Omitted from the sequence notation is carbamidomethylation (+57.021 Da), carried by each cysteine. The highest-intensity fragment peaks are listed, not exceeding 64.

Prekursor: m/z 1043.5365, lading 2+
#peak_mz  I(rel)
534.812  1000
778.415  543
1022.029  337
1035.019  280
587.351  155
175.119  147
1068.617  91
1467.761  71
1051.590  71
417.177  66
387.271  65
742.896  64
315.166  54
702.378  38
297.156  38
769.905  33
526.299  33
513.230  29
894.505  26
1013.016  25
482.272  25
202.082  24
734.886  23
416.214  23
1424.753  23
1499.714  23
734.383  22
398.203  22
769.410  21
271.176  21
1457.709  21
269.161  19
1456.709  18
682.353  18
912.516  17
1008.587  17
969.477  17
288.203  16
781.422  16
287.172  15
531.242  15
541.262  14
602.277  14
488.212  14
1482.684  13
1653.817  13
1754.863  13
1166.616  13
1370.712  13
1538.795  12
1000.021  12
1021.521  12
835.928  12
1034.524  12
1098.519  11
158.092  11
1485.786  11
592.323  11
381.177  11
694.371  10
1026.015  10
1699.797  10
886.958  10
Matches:
1) [Carbamyl]-GTITDAPGFDPLRDAEVLR [99%]
PTMs: carbamylation on the N-terminus
Chemical formula: C90H144N26O31
Monoisotopic mass: 2085.0491 Da
Bond coverage: 13 of 18
Protein match: Annexin A11 (ANXA11, P50995)
Protein positions: 192-210
Organism: Homo sapiens
Order not fixed by the main ion series: G1-T2, G8-F9, P11-R13, A15-E16
Identified fragments:
158.092: y1-NH3
175.119: y1
202.082: b2
271.176: y2-NH3
287.172: a3
288.203: y2
297.156: b3-H2O
315.166: b3
387.271: y3
398.203: b4-H2O
416.214: b4
417.177: internal-PGFD
482.272: internal-DPLR
513.230: b5-H2O
526.299: y9-NH3 2+
531.242: b5
534.812: y9 2+
587.351: y5
592.323: y10 2+
602.277: b6
682.353: internal-PLRDAE
694.371: y12 2+
702.378: y6
734.383: y13-NH3 2+
734.886: y13-NH3 2+ 13C
742.896: y13 2+
769.410: y14-H2O 2+
769.905: y14-NH3 2+
778.415: y14 2+
835.928: y15 2+
1034.524: p-H2O 2+
1035.019: p-NH3 2+
1051.590: y9-NH3
1068.617: y9
1166.616: y10-NH3
1370.712: y12-NH3
1467.761: y13-NH3
1482.684: b14-NH3
1499.714: b14
1538.795: y14-NH3
1653.817: y15-NH3
1699.797: b16
1754.863: y16-NH3

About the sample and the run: The sample material stems from Homo sapiens. Recorded for this sample: clinical group: histologically normal; time: adult; material: monocytes; extract: basic reversed-phase peptide fractionation; method: basic reversed-phase fractionation, LTQ Orbitrap Elite; fraction: 11. Protein cleavage by trypsin. MS2 fragmentation method: HCD.